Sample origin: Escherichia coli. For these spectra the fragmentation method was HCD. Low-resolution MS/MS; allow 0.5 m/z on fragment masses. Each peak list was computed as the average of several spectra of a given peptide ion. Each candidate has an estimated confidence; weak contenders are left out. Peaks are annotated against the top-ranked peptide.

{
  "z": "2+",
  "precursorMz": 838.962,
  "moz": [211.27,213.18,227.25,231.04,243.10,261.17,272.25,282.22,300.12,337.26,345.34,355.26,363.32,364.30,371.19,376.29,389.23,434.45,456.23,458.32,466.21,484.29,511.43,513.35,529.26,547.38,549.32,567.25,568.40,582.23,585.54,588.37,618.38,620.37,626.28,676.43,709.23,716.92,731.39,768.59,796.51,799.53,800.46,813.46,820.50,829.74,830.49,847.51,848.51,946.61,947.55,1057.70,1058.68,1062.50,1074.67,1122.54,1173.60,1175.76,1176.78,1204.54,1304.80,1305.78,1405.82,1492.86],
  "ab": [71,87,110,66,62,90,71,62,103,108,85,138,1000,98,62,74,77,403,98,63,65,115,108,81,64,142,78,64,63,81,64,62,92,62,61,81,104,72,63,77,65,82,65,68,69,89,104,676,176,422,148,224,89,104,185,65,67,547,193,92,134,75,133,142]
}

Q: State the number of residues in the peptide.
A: Residues: 16.

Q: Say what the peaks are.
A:
b3	272.25
y3-H2O or a4	345.34
b4-H2O	355.26
y3	363.32
y3 13C	364.30
y4	434.45
b5-H2O	484.29
y5	547.38
y11++	588.37
y6	676.43
b7	731.39
b8-NH3	813.46
y8	847.51
y8 13C	848.51
y9	946.61
y9 13C	947.55
y10-NH3	1057.70
y10-NH3 13C	1058.68
y10	1074.67
y11	1175.76
y11 13C	1176.78
y12	1304.80
y12 13C	1305.78
y13	1405.82
y14	1492.86

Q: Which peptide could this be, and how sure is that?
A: {"LASTETQVGNELAPL[+6.0201]K": "99%"}

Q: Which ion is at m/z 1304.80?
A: Identity of m/z 1304.80: y12 - the last 12 residues (ETQVGNELAPLK), charge 1+.

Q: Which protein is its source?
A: High-affinity zinc uptake system protein ZnuA (znuA, P39172), residues 184 to 199.

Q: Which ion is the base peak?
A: Peak at m/z 363.32, assigned y3: the last 3 residues (PLK), charge 1+.

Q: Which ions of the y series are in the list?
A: y3, y4, y5, y6, y8, y9, y10, y11, y12, y13 and y14.